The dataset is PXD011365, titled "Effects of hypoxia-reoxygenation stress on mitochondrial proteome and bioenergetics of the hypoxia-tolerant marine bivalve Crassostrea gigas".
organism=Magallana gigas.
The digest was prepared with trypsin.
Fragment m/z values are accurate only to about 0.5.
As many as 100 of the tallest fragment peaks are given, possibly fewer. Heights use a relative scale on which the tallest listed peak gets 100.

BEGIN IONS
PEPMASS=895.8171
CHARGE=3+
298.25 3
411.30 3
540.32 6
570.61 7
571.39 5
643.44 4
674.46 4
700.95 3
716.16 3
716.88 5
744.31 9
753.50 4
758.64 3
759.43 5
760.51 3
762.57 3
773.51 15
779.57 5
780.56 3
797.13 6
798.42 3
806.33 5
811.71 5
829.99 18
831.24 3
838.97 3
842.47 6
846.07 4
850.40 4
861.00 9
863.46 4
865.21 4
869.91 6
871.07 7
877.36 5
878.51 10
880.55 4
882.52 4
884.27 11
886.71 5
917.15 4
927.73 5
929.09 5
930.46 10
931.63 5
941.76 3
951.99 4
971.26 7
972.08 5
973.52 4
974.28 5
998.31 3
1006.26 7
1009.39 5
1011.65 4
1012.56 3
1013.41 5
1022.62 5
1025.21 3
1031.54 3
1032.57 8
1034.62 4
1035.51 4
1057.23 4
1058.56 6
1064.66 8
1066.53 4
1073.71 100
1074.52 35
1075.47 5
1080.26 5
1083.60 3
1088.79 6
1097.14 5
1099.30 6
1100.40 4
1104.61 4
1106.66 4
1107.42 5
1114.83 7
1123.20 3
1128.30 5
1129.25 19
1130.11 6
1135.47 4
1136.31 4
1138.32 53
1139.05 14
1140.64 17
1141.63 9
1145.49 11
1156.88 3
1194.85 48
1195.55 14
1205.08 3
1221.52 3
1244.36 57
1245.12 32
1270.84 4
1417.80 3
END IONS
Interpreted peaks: 643.44 -> y7, 744.31 -> y8, 930.46 -> y9, 1140.64 -> y11, 1073.71 -> y19++, 1138.32 -> y20++, 1194.85 -> y21++, 1244.36 -> y22++, 829.99 -> y22+++, 298.25 -> b3, 411.30 -> b4, 540.32 -> b5, 773.51 -> b13++, 878.51 -> b15++, 1064.66 -> y19-H2O++, 1129.25 -> y20-H2O++, 931.63 -> y9 isotope, 1141.63 -> y11 isotope
Match: VVVIEPSETHYYQPLWTLVGGGIK
Est. probability: 99%
Competing matches: nothing close
Formula: C127H193N29O35
Theoretical neutral mass: 2684.4214 Da
Precursor mass error: +3.0 ppm
Matched intensity: 46%
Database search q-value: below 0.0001
From protein: Sulfide:quinone oxidoreductase, mitochondrial (CGI_10002617, K1QTY5)
Organism: Magallana gigas
Measured neutral mass: 2684.429 Da
Order not shown by the fragments: P6-Q13, P14-L15, L18-K24